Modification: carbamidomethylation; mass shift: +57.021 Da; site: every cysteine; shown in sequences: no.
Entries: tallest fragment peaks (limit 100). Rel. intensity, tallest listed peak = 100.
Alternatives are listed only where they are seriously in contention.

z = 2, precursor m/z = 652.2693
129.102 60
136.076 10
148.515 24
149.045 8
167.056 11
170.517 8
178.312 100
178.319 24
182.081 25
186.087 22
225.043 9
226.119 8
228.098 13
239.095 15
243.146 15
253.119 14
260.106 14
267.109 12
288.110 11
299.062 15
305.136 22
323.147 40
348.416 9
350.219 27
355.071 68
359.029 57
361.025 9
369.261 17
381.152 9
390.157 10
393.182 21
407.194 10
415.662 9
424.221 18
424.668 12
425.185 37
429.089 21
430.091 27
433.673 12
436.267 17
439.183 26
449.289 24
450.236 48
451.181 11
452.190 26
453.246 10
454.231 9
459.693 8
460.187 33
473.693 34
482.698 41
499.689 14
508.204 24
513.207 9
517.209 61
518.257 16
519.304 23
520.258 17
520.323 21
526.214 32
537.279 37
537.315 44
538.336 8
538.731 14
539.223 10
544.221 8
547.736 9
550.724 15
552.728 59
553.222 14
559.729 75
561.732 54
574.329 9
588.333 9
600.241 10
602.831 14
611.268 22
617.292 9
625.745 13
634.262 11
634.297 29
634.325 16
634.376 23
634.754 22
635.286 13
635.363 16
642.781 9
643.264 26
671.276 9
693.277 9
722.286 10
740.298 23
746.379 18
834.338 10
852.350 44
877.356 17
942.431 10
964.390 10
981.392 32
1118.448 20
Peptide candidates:
1) GQHESGSGHSSAY	0.99
Molecular formula: C52H74N18O22; Explained intensity: 36%; Bonds covered: 9 of 12; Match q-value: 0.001; Organism: Homo sapiens; Observed mass: 1302.524 Da; Residues the ladder does not order: G1-Q2, G6-G8
Fragment annotation: 136.076: Imm-Y; 182.081: y1; 186.087: b2; 253.119: y2; 305.136: b3-H2O; 323.147: b3; 439.183: b9^2+; 452.190: b4; 473.693: b10-H2O^2+; 482.698: b10^2+; 517.209: b11-H2O^2+; 526.214: b11^2+; 539.223: b5; 550.724: y11-H2O^2+; 552.728: b12-H2O^2+; 553.222: b12-NH3^2+; 559.729: y11^2+; 561.732: b12^2+; 643.264: precursor-H2O^2+; 722.286: b8-H2O; 740.298: b8; 834.338: y9-H2O; 852.350: y9; 877.356: b9; 964.390: b10; 981.392: y10; 1118.448: y11

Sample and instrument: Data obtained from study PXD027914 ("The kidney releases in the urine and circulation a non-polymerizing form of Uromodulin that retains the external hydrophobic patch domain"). The sample analysed here came from Homo sapiens. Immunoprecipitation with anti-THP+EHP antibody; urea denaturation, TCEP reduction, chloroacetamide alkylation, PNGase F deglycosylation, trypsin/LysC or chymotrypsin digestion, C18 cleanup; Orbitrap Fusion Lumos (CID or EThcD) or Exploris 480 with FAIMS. Experimental condition: method: Orbitrap Fusion Lumos, chymotrypsin digest, EThcD. Digest: chymotrypsin. Fragment ions were generated by HCD.